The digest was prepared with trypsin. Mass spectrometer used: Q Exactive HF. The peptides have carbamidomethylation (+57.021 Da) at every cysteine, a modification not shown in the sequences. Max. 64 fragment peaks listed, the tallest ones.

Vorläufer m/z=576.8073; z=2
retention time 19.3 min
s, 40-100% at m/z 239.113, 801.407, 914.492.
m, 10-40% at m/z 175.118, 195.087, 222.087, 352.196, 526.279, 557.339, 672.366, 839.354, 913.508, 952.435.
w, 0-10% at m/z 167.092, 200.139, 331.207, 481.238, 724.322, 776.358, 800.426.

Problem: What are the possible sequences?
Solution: THLQ(deam)DATPIR (confidence 0.99)

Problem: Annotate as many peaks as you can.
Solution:
m/z 175.118: y1 +R
m/z 557.339: y5
m/z 672.366: y6 +D
m/z 801.407: y7 +Q(deam)
m/z 914.492: y8 +L
m/z 526.279: y9²⁺ +H
m/z 239.113: b2 +TH
m/z 352.196: b3 +L
m/z 481.238: b4 +Q(deam)

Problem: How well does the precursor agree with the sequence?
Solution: Calculation gives m/z 576.8040, hence an error of +5.7 ppm.